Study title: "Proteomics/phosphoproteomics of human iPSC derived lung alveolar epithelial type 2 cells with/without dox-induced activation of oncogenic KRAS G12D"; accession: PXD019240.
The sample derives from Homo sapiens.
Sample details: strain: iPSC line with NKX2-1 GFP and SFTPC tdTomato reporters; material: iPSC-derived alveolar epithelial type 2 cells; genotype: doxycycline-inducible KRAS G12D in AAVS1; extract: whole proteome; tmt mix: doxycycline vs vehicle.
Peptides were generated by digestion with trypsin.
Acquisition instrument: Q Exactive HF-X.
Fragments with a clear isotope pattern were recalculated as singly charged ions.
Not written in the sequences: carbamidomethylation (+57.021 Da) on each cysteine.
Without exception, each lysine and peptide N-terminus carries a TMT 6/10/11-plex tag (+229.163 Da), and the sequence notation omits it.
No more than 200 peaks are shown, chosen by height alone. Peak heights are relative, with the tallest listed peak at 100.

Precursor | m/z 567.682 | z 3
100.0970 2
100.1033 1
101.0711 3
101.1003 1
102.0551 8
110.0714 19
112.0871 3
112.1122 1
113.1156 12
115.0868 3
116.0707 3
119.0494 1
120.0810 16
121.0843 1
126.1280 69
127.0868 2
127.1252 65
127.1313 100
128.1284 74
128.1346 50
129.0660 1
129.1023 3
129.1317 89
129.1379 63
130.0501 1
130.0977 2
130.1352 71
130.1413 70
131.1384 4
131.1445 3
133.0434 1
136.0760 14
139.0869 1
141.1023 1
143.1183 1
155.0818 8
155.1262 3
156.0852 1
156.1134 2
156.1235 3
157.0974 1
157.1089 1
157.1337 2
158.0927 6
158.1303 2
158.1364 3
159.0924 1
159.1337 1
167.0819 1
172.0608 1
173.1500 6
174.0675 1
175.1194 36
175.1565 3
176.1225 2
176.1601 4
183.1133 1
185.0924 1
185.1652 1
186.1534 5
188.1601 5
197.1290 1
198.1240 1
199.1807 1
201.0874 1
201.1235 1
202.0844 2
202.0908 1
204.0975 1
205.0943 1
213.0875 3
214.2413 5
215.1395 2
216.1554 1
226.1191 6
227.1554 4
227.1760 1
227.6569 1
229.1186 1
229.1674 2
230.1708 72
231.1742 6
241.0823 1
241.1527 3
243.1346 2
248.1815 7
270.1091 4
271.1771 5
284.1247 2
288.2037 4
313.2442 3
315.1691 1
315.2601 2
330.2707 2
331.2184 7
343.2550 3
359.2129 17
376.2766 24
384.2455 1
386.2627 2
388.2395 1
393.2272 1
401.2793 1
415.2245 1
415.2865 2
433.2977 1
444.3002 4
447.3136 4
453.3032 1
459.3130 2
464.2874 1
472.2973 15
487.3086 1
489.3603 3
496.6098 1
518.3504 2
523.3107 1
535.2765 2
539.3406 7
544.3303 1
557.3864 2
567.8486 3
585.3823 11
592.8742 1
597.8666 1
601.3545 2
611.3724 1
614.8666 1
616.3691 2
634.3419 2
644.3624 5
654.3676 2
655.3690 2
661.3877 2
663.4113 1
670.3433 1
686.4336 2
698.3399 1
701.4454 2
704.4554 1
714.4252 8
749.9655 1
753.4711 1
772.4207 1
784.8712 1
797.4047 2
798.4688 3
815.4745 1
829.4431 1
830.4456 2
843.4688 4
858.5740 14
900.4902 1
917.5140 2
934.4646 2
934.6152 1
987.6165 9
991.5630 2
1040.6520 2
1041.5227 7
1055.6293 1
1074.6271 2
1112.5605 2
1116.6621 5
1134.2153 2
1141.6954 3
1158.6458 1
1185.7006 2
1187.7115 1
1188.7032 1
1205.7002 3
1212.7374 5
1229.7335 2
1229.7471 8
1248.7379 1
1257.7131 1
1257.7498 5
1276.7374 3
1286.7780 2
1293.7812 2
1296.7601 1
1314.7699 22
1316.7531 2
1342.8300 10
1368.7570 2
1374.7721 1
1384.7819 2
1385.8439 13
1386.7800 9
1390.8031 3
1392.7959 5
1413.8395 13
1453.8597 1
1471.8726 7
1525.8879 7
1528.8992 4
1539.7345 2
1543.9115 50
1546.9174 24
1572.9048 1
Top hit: ELLEEGKGVIR
ID confidence: 0.99
Mods: only the fixed ones
Theoretical neutral mass: 1700.0238 Da
Intensity explained: 67%
Organism: Homo sapiens
Measured neutral mass: 1700.024 Da
Ions assigned: 102.0551 (immonium E), 112.0871 (immonium R-NH3), 126.1280 (tag reporter), 127.1252 (tag reporter), 127.1313 (tag reporter), 128.1284 (tag reporter), 128.1346 (tag reporter), 129.1317 (tag reporter), 129.1379 (tag reporter), 130.1352 (tag reporter), 130.1413 (tag reporter), 131.1384 (tag reporter), 131.1445 (tag reporter), 157.1089 (y1-H2O), 158.0927 (y1-NH3), 175.1194 (y1), 176.1225 (y1 iso1), 230.1708 (intact tag), 231.1742 (intact tag iso1), 271.1771 (y2-NH3), 288.2037 (y2), 331.2184 (a1), 359.2129 (b1), 401.2793 (y5^2+), 472.2973 (b2), 544.3303 (int. EGK), 557.3864 (a3), 585.3823 (b3), 601.3545 (int. EGKG), 663.4113 (y10-NH3^2+), 686.4336 (a4), 714.4252 (b4), 815.4745 (a5), 843.4688 (b5), 858.5740 (y6), 900.4902 (b6), 987.6165 (y7), 1116.6621 (y8), 1229.7471 (y9), 1257.7498 (b7), 1286.7780 (a8), 1296.7601 (b8-H2O), 1314.7699 (b8), 1342.8300 (y10), 1385.8439 (a9), 1413.8395 (b9)